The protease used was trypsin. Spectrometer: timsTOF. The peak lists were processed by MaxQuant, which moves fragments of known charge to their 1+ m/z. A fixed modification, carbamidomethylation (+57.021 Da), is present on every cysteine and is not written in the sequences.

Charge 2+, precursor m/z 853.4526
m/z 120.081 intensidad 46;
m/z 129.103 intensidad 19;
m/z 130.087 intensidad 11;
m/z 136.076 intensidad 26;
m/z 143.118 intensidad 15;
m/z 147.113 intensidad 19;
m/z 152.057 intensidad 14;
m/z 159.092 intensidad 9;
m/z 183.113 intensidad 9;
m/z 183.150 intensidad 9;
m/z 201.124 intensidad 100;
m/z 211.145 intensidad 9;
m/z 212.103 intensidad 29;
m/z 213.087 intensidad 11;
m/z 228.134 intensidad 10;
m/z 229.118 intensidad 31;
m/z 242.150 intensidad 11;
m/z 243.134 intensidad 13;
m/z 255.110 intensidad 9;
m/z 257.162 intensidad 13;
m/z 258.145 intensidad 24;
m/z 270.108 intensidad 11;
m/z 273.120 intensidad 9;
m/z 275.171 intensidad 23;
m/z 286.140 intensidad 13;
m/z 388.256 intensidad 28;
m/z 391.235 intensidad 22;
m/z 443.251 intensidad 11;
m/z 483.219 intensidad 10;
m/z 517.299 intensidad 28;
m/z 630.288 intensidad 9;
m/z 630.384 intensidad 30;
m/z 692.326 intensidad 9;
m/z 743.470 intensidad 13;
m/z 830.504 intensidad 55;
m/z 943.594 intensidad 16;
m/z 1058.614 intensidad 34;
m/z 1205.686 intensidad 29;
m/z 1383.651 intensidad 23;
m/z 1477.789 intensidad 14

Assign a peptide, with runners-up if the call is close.
DLGGGTFDISILEIQK - firm, 99%

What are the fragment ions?
imm(F) = 120.081; y1-18 = 129.103; y1-17 = 130.087; y1 = 147.113; a2 = 201.124; internal LGG = 228.134; b2 = 229.118; internal IQ = 242.150; internal LE = 243.134; y2-18 = 257.162; a3 = 258.145; internal GGGT = 273.120; y2 = 275.171; b3 = 286.140; y3 = 388.256; internal SILE = 443.251; b6-18 = 483.219; y4 = 517.299; b7-18 = 630.288; y5 = 630.384; y6 = 743.470; y7 = 830.504; y8 = 943.594; y9 = 1058.614; y10 = 1205.686; y14 = 1477.789

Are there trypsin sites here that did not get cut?
No missed sites.

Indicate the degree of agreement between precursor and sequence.
Error -1.6 ppm vs. calculated m/z 853.4540.

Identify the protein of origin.
Stress-70 protein, mitochondrial (Hspa9, P38647), residues 244 to 259.